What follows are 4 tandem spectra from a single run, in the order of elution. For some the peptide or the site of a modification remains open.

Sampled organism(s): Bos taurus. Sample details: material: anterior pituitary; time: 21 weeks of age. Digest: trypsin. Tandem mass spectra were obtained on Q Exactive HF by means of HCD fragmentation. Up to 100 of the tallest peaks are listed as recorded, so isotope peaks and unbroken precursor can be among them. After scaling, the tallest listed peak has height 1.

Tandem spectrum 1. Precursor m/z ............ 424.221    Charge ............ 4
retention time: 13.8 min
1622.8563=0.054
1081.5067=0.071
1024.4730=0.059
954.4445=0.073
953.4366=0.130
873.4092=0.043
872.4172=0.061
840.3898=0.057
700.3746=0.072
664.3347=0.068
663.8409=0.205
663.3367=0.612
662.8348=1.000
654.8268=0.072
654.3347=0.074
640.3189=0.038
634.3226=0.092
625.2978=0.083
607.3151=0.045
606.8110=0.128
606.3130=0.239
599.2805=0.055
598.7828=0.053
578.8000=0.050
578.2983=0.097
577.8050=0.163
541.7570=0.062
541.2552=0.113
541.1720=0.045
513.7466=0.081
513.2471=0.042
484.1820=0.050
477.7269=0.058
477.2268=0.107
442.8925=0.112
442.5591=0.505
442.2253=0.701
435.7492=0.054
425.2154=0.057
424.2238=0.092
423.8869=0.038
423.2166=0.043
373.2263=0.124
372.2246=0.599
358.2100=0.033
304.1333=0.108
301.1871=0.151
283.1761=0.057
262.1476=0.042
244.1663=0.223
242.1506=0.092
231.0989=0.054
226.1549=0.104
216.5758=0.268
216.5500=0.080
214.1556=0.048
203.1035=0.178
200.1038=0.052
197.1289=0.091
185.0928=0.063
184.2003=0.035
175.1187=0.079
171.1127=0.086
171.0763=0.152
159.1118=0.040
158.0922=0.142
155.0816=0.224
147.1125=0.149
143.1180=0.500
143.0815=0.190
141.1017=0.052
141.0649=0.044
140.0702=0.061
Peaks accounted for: nothing assigned
Assignment: no confident match

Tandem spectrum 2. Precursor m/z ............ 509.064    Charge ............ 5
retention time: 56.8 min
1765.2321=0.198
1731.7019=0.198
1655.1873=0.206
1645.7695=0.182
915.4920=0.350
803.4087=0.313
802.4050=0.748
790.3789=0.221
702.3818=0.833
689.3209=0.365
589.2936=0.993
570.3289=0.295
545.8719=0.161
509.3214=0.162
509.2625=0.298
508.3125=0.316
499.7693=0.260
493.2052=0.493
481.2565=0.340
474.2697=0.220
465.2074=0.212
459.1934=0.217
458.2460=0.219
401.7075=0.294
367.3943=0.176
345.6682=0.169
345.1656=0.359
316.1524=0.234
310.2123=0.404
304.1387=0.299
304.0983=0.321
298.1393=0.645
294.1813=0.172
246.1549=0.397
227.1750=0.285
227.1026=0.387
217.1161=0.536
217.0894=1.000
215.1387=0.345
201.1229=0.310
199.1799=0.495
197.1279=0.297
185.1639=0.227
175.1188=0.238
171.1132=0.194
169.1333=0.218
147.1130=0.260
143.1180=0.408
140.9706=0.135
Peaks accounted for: nothing assigned
Assignment: unknown

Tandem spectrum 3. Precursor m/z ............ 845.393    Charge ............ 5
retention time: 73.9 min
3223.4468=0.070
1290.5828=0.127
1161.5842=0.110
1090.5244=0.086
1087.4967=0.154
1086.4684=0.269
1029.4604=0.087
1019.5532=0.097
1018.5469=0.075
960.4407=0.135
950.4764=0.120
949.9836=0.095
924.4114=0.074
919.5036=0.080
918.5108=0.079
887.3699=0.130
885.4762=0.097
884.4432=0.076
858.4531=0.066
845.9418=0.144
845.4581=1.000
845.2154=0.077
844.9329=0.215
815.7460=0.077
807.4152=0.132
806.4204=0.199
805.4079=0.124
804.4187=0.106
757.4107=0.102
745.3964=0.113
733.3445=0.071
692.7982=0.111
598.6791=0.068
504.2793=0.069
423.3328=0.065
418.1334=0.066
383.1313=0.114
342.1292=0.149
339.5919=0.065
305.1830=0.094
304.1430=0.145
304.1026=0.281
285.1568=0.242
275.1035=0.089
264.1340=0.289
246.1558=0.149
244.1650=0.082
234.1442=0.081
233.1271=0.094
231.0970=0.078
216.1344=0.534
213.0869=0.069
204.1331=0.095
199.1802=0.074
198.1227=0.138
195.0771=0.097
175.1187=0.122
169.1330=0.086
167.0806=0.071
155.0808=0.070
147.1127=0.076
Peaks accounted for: nothing assigned
Assignment: unassigned

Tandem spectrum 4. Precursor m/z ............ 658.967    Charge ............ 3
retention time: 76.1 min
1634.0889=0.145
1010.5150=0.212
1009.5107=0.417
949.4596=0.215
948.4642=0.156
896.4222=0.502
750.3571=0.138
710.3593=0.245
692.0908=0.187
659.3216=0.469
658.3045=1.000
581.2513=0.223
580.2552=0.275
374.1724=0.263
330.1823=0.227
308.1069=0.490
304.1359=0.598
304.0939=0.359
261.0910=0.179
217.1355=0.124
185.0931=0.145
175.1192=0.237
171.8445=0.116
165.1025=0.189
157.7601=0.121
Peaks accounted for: nothing assigned
Assignment: unidentified